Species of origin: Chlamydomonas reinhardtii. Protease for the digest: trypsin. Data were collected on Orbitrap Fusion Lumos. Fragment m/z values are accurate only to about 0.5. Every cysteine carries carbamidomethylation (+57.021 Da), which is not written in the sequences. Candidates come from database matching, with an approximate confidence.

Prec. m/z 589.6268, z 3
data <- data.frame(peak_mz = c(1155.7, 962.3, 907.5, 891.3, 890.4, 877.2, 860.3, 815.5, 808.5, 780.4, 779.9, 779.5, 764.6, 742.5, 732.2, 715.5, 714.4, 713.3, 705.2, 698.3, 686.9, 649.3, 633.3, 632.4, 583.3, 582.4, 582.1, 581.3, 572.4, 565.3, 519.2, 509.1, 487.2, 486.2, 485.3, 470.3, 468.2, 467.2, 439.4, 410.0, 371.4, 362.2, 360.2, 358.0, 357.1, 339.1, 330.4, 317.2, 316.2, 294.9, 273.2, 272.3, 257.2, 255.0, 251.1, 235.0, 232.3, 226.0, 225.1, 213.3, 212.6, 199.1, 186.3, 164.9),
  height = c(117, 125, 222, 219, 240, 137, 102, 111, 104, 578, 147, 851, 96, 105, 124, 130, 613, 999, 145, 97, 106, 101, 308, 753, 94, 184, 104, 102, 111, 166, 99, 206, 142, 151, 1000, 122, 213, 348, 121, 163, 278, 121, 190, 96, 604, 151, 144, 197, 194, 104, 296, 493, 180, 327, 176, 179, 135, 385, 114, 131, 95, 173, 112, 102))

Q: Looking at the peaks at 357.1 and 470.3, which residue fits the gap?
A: The spacing of 113.2 matches leucine or isoleucine (L/I), whose residue mass is 113.1.

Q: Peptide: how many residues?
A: 14 residues.

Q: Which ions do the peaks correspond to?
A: y2 = 272.3, y3 = 371.4, y3²⁺ = 186.3, y4 = 485.3, y5 = 632.4, y6 = 779.5, y7 = 907.5, y10²⁺ = 649.3, b3 = 357.1, b4 = 470.3, b6 = 713.3, b7 = 860.3, y4-H2O = 467.2, b3-H2O = 339.1, b5-NH3 = 581.3, b3 isotope = 358.0, y4 isotope = 486.2, y5 isotope = 633.3

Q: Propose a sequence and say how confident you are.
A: MPQLQDFQFFNVPR
Estimated probability: 0.99

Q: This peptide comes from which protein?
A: Chromatin-remodelling complex ATPase ISWI2 (CHLRE_12g508150v5, Q4JLR9), residues 768 to 781.

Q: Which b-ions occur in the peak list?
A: b3, b4, b6 and b7.